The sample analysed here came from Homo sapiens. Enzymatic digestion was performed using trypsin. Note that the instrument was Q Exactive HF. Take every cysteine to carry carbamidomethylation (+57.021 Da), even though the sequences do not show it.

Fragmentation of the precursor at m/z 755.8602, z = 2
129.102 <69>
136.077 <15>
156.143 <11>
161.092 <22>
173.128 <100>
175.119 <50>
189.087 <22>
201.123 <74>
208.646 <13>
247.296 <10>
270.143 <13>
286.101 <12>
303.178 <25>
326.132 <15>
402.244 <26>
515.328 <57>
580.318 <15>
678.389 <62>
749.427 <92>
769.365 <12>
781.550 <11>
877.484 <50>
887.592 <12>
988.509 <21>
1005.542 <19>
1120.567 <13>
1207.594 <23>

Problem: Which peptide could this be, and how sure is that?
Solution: TSDSDQQAYLVQR
Match probability: 99%

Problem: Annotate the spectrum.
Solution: 136.08 = Y immonium | 161.09 = a2+ | 175.12 = y1+ | 189.09 = b2+ | 286.10 = b3-H2O+ | 303.18 = y2+ | 402.24 = y3+ | 515.33 = y4+ | 678.39 = y5+ | 749.43 = y6+ | 877.48 = y7+ | 988.51 = y8-NH3+ | 1005.54 = y8+ | 1120.57 = y9+ | 1207.59 = y10+

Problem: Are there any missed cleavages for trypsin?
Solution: The peptide contains none.

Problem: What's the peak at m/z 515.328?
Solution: The peak at m/z 515.328 is the ion y4+, which here means the last 4 residues (LVQR), charge 1+.